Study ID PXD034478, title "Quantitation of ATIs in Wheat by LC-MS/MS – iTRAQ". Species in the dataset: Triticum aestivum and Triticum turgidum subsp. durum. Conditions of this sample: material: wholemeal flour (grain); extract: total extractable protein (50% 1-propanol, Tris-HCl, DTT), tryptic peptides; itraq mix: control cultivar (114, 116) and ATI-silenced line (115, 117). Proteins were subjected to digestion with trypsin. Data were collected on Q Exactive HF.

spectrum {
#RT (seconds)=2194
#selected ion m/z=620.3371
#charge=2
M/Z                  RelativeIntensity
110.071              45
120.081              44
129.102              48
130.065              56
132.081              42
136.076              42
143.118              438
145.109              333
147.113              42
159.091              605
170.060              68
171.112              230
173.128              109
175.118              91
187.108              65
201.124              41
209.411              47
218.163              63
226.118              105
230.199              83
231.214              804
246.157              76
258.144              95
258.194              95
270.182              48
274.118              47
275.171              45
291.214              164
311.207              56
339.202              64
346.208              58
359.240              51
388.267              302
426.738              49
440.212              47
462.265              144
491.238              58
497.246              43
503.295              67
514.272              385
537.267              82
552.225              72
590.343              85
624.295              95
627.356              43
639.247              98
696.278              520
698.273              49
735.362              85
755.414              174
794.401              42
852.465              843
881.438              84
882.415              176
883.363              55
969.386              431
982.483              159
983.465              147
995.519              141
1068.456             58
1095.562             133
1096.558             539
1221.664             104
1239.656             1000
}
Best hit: [iTRAQ4plex]-LTSGLSC[Methylthio]PK[iTRAQ4plex], 90%
Theoretical neutral mass: 1238.6607 Da
Bonds covered: 8 of 8
Precursor neutral mass: 1238.660 Da
Residues the ladder does not order: none
Fragment annotation:
mz,ion
145.109,cleaved tag
230.199,a1
258.194,b1
291.214,y1
359.240,b2
388.267,y2
503.295,b4
537.267,y3
624.295,y4
794.401,y6
881.438,y7
982.483,y8